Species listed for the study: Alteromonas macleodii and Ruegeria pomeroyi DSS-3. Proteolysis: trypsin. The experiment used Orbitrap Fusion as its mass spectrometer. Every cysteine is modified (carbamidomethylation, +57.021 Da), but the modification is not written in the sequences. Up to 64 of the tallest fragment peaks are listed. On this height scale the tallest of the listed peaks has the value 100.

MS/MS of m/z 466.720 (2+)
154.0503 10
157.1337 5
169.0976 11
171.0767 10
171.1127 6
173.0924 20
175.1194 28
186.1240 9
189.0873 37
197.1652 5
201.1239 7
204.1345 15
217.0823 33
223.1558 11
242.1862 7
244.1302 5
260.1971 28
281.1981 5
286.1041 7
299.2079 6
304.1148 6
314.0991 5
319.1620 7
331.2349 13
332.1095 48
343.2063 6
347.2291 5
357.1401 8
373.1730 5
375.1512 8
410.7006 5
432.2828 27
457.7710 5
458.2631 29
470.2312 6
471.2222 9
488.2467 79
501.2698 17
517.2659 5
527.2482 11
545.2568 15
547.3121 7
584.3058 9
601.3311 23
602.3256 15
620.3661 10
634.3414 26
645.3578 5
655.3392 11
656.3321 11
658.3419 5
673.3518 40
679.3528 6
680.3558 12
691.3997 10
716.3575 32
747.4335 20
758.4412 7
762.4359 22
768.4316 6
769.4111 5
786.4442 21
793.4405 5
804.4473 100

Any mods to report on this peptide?
Modifications to report: none.

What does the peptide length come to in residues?
It has 8 residues.

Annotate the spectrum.
175.1194 is y1 | 189.0873 is a2 | 217.0823 is b2 | 304.1148 is a3 | 314.0991 is b3-H2O | 332.1095 is b3 | 471.2222 is y4-NH3 | 488.2467 is y4 | 584.3058 is y5-NH3 | 601.3311 is y5 | 716.3575 is y6

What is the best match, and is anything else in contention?
  SEDLPTDR [99%]
Probably mixed in: KGLSDTALK [z=2] - 186.1240 is b2 | 260.1971 is y2 | 299.2079 is b3 | 331.2349 is y3 | 432.2828 is y4 | 501.2698 is b5 | 547.3121 is y5 | 634.3414 is y6 | 673.3518 is b7 | 804.4473 is y8